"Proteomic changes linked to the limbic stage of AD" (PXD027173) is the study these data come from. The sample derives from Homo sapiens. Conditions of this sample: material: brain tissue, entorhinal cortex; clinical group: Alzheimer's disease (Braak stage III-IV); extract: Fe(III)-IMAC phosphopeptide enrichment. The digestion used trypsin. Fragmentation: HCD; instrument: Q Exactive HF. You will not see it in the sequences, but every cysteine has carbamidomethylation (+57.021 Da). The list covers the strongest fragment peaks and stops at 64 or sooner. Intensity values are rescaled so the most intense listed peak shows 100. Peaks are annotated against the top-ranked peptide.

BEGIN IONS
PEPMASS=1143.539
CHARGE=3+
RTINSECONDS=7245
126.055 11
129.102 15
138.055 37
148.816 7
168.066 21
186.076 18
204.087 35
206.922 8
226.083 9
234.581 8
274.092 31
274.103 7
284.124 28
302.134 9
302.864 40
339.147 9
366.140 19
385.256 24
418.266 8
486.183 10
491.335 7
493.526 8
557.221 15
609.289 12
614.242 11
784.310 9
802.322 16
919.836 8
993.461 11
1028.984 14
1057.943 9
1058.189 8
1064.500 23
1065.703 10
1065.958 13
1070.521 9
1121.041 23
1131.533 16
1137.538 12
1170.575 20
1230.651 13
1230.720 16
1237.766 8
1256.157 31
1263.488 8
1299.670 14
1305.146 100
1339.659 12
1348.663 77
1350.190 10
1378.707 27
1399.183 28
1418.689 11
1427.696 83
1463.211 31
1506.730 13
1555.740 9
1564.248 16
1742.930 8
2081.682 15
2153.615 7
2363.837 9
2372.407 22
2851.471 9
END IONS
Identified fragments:
m/z 385.256: y3
m/z 993.461: y22++
m/z 1028.984: y23++
m/z 1064.500: y24++
m/z 1121.041: y25++
m/z 1170.575: y26++
m/z 1305.146: y29++
m/z 1348.663: y30++
m/z 1399.183: y31++
m/z 1427.696: y32++
m/z 1463.211: y33++
m/z 1506.730: y34++
m/z 1564.248: y35++
m/z 302.134: b3
m/z 1256.157: y29-H3PO4++
m/z 1299.670: y30-H3PO4++
m/z 1350.190: y31-H3PO4++
m/z 1378.707: y32-H3PO4++
m/z 1418.689: y32-H2O++
m/z 1555.740: y35-NH3++
m/z 284.124: b3-H2O
m/z 486.183: b5-H2O
m/z 557.221: b6-H2O
m/z 614.242: b7-H2O
m/z 802.322: b9-H2O
m/z 1137.538: parent-H2O+++
m/z 274.103: internal DSA
Interpretation: DSVDSAGTSPTAVLAAGEEVGAGGGPGGGRPGAGT[Phospho]PLR [90%]
Calculated mass: 3427.6005 Da; Matched intensity: 57%; Backbone bonds with an ion: 13 of 37; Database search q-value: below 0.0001; Source protein: Tumor protein p63-regulated gene 1-like protein (TPRG1L, Q5T0D9); Position in protein: 6-43; Neutral mass: 3427.595 Da